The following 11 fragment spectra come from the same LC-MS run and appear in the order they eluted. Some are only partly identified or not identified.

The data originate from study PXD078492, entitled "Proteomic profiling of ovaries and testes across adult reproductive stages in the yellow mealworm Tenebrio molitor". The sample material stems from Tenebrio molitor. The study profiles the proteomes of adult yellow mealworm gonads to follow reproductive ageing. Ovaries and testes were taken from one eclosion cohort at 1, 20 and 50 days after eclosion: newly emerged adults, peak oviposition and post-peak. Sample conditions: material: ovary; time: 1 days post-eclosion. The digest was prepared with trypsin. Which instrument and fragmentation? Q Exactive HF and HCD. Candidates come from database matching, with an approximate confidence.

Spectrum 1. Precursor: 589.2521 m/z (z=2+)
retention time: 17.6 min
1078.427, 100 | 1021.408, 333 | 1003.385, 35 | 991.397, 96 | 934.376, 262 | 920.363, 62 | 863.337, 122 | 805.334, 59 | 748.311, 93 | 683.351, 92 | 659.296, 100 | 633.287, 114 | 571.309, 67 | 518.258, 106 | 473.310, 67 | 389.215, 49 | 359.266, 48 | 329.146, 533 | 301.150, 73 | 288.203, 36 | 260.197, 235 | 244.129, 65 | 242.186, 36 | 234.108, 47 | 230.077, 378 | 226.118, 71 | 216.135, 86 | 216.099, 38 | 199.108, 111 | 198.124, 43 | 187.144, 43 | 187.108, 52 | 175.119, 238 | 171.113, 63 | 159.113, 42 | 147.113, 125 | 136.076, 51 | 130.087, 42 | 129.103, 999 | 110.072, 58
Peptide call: (+57.02)-VSADDDEVDR [likely]
What each peak is: y1 = 175.119 | y3 = 389.215 | y4 = 518.258 | y5 = 633.287 | y6 = 748.311 | y7 = 863.337 | y8 = 934.376 | y9 = 1021.408 | b2 = 244.129 | b9 = 1003.385 | b2-H2O = 226.118 | a1 = 129.103 | a2 = 216.135

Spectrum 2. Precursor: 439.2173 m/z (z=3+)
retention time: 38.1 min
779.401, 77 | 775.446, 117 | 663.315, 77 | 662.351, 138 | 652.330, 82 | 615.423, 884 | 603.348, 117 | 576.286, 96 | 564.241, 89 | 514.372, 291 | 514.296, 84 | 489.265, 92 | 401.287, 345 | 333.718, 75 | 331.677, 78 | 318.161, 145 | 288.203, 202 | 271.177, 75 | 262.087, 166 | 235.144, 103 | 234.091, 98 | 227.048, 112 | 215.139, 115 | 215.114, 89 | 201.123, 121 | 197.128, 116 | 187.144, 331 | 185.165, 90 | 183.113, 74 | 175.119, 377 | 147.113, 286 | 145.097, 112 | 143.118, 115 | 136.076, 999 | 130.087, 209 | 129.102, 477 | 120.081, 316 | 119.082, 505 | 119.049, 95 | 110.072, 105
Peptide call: YDREVYDNLK at M+1 [probable]
Calculated mass: 1313.6252 Da | Cleavages seen: 5 of 9
What each peak is: y1 = 147.113 | y4 = 489.265 | y5 = 652.330 | y9++ = 576.286 | b4 = 564.241 | b5 = 663.315 | y1-H2O = 129.102 | y1-NH3 = 130.087 | imm. Y = 136.076

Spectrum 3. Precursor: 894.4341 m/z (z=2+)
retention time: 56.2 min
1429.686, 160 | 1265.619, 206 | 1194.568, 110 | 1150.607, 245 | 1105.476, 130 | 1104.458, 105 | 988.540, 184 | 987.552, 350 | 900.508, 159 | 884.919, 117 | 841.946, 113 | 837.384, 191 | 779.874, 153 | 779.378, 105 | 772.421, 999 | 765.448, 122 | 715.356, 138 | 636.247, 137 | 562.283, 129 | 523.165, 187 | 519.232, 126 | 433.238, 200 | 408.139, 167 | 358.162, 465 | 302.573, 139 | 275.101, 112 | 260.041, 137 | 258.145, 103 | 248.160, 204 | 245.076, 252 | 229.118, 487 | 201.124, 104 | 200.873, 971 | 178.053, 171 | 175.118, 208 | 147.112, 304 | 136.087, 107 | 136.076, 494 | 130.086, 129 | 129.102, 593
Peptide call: IDEYDYSKPLEGQTK at M+2 [confident]
Calculated mass: 1784.8469 Da | Cleavages seen: 11 of 14
What each peak is: y1 = 147.112 | y2 = 248.160 | y4 = 433.238 | y5 = 562.283 | y7 = 772.421 | y8 = 900.508 | y9 = 987.552 | y10 = 1150.607 | y11 = 1265.619 | y13++ = 779.378 | b2 = 229.118 | b3 = 358.162 | b5 = 636.247 | y1-H2O = 129.102 | y1-NH3 = 130.086 | a2 = 201.124 | precursor-NH3++ = 884.919 | internal DE = 245.076 | internal DEY = 408.139 | internal DEYD = 523.165 | imm. Y = 136.076 | y13++ M+1 = 779.874

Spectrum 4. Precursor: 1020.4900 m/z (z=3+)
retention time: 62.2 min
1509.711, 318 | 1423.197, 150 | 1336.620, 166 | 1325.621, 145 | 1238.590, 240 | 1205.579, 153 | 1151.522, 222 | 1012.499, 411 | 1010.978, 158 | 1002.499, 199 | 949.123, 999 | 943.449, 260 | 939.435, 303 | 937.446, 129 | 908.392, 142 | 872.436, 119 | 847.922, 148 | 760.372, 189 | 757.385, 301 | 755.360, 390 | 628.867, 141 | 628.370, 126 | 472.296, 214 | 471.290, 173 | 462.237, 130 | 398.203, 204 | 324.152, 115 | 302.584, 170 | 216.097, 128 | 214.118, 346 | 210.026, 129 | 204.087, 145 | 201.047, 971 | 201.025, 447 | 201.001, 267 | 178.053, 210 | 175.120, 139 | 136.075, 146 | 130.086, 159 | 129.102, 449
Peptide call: VNPPEIN(+0.98)GETTPDGKPSSPEPSAPQAANEK [unlikely]; alternatively VNPPEINGETTPDGKPSSPEPSAPQAANEK at M+1 [unlikely]
Either deamidation, or the instrument picked a heavier isotope.
What each peak is for the first candidate: y7 = 757.385 | y10 = 1012.499 | y12 = 1238.590 | y13 = 1325.621 | y15 = 1509.711 | y15++ = 755.360 | y17++ = 847.922 | b2 = 214.118 | y1-H2O = 129.102 | y1-NH3 = 130.086 | internal PPE = 324.152 | internal PDGK = 398.203

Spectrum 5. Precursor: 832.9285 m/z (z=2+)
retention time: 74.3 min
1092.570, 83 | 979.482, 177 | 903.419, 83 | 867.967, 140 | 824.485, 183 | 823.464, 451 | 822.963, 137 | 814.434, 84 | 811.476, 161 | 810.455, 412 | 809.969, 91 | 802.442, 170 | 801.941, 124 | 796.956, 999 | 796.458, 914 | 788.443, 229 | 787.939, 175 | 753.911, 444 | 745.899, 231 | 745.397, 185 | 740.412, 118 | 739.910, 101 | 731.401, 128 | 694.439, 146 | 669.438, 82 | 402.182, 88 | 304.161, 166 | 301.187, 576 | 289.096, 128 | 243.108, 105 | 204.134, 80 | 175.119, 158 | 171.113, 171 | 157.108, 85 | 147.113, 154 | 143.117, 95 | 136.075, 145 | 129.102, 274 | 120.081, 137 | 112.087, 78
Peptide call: VAIC(+57.02)GAISTYNNVPGK at M+1 [probable]
Calculated mass: 1662.8399 Da | Cleavages seen: 6 of 15
What each peak is: y1 = 147.113 | y2 = 204.134 | y3 = 301.187 | y9 = 979.482 | y10 = 1092.570 | b2 = 171.113 | y1-H2O = 129.102 | a2 = 143.117 | imm. Y = 136.075

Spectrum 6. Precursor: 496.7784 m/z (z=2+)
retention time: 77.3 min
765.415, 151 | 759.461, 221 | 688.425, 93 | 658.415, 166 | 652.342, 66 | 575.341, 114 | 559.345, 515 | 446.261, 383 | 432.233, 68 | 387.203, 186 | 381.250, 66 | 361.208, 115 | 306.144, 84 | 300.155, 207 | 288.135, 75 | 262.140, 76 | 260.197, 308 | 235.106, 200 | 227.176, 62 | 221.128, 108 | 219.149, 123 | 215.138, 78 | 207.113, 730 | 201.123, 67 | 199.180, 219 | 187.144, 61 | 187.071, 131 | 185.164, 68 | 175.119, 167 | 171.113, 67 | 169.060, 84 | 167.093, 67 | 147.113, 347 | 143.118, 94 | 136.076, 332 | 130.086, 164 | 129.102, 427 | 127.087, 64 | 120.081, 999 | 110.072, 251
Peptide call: EGFVLGEIK at M+1 [confident]
Calculated mass: 990.5386 Da | Cleavages seen: 6 of 8
What each peak is: y1 = 147.113 | y2 = 260.197 | y4 = 446.261 | y5 = 559.345 | y6 = 658.415 | b2 = 187.071 | y1-H2O = 129.102 | y1-NH3 = 130.086 | b2-H2O = 169.060 | a3 = 306.144 | internal LG-CO = 143.118 | internal LG = 171.113 | internal LGE = 300.155 | imm. F = 120.081

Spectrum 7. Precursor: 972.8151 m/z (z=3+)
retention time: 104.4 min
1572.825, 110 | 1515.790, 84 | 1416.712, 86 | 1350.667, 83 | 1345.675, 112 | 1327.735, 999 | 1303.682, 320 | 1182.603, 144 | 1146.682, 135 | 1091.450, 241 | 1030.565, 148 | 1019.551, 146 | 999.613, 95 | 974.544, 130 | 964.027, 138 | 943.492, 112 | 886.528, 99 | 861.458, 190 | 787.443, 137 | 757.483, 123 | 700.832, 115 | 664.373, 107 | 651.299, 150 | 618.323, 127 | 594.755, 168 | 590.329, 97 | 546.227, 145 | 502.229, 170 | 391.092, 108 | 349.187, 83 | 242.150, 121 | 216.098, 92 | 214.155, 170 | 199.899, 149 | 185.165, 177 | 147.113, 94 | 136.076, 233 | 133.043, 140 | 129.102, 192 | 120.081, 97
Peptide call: SDNRNDFQNPLVVAYYGVDYVKNPK at M+1 [probable]
Calculated mass: 2914.4250 Da | Cleavages seen: 9 of 24
What each peak is: y1 = 147.113 | y9 = 1019.551 | y10 = 1182.603 | y11 = 1345.675 | y12 = 1416.712 | y13 = 1515.790 | b9 = 1091.450 | b9++ = 546.227 | b10++ = 594.755 | b11++ = 651.299 | b12++ = 700.832 | y1-H2O = 129.102 | imm. F = 120.081 | imm. Y = 136.076

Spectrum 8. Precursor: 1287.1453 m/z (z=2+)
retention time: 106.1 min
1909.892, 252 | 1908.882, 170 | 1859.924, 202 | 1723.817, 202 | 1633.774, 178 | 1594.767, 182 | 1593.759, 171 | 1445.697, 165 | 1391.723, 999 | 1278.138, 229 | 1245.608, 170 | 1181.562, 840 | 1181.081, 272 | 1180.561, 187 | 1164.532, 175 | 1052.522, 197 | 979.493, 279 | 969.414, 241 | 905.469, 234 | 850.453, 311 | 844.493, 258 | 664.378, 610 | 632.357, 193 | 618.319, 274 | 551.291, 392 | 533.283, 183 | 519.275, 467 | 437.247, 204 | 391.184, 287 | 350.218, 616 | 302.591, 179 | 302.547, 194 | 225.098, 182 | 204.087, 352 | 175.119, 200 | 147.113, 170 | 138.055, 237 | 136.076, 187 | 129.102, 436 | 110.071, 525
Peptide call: VIHSNLWESDPELFC(+57.02)LIKDEK at M+1 [confident]
Calculated mass: 2571.2679 Da | Cleavages seen: 13 of 20
What each peak is: y1 = 147.113 | y3 = 391.184 | y4 = 519.275 | y5 = 632.357 | y7 = 905.469 | y11 = 1391.723 | y13 = 1593.759 | y15 = 1908.882 | y19++ = 1180.561 | b3 = 350.218 | b4 = 437.247 | b5 = 551.291 | b6 = 664.378 | b7 = 850.453 | b8 = 979.493 | b10 = 1181.562 | y1-H2O = 129.102 | b5-H2O = 533.283 | b10-NH3 = 1164.532 | precursor-NH3++ = 1278.138 | internal HS = 225.098 | imm. H = 110.071 | y13 M+1 = 1594.767 | y15 M+1 = 1909.892

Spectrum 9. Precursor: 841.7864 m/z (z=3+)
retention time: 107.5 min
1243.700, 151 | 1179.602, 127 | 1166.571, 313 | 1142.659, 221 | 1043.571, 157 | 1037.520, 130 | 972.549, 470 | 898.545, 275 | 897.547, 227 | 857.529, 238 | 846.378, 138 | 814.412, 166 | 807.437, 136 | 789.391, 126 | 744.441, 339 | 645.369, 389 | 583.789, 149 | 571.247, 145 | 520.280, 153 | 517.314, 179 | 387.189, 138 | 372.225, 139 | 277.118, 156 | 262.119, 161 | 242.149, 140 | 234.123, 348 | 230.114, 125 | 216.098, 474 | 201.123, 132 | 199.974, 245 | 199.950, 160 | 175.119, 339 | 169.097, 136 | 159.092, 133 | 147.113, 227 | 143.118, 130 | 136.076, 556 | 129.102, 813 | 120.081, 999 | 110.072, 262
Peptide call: LQVEHTVTEEITGIDLVQTQLR at M+1 [confident]
Calculated mass: 2521.3388 Da | Cleavages seen: 12 of 21
What each peak is: y1 = 175.119 | y4 = 517.314 | y5 = 645.369 | y6 = 744.441 | y7 = 857.529 | y8 = 972.549 | y10 = 1142.659 | y11 = 1243.700 | b2 = 242.149 | b7 = 807.437 | b9 = 1037.520 | b10 = 1166.571 | b10++ = 583.789 | internal TGID = 387.189 | imm. H = 110.072

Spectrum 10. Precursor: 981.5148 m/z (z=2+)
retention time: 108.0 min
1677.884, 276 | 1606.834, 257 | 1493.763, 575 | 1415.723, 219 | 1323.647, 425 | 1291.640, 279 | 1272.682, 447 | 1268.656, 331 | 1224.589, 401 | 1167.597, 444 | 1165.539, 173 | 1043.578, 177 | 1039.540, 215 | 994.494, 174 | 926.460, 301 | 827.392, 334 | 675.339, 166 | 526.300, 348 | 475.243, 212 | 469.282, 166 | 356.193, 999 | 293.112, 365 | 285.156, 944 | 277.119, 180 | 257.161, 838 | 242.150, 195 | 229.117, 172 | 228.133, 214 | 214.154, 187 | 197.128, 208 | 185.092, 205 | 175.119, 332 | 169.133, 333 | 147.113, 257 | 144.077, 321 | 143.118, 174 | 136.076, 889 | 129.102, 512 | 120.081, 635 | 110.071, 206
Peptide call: IDLNTINGDETIDSVLTK at M+1 [possible]; alternatively LELERERLYQQLDEK [unlikely]
The fragments do not clearly separate these candidates.
What each peak is for the first candidate: y1 = 147.113 | y12 = 1291.640 | b2 = 229.117 | y1-H2O = 129.102

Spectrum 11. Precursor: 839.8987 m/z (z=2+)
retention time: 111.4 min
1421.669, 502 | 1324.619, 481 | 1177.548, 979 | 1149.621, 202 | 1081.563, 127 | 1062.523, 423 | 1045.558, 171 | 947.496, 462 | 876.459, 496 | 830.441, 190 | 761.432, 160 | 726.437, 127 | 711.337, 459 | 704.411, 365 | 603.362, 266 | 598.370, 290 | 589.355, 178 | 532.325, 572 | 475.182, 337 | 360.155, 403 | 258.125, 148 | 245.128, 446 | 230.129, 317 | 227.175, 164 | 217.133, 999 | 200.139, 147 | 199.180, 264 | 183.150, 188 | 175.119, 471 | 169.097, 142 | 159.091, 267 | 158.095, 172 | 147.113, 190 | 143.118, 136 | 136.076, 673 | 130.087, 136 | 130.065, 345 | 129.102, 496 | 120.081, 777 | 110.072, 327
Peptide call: WAPFDDAD(+57.02)TAPLFR [likely]
What each peak is: y1 = 175.119 | y4 = 532.325 | y5 = 603.362 | y6 = 704.411 | y7 = 876.459 | y8 = 947.496 | y9 = 1062.523 | y10 = 1177.548 | y11 = 1324.619 | y12 = 1421.669 | y12++ = 711.337 | b2 = 258.125 | y1-NH3 = 158.095 | a2 = 230.129 | internal AP = 169.097 | internal PF-CO = 217.133 | internal PF = 245.128 | internal PFD = 360.155 | internal PFDD = 475.182 | imm. F = 120.081 | imm. W = 159.091